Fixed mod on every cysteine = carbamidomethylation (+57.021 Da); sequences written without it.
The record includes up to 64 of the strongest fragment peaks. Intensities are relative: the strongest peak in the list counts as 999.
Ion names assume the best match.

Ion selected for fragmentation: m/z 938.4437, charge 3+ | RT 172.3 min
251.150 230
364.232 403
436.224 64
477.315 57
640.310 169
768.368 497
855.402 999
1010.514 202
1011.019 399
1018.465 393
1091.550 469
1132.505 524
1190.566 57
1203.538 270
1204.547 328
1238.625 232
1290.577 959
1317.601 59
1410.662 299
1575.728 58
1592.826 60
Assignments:
y4: 436.224
y6: 640.310
y8: 768.368
y9: 855.402
y10: 1018.465
y11: 1132.505
y12: 1203.538
y13: 1290.577
y16: 1575.728
b2: 251.150
b3: 364.232
b4: 477.315
b10: 1091.550
b11: 1238.625
b13: 1410.662
y12 isotope: 1204.547
First choice: LHLIANENGEFDGISANYSGAGFTGMK, probability 0.99
Elemental formula: C123H185N33O41S | Calculated monoisotopic mass: 2812.3126 Da | Precursor mass error: -1.2 ppm | Backbone bonds with an ion: 14 of 26 | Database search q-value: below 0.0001 | Precursor neutral mass: 2812.309 Da | Order not fixed by the main ion series: L1-H2, A5-E10, D12-G13, G20-A21, G22-F23, T24-K27

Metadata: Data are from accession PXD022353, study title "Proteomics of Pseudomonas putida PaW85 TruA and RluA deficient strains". Derived from Pseudomonas putida KT2440. Experimental condition: strain: PaW85 (KT2440 isogenic); material: whole cells; genotype: rluA deletion; medium: M9 glucose + casamino acids; time: mid-log phase. The proteins were cleaved with trypsin. For these measurements the instrument was LTQ Orbitrap XL.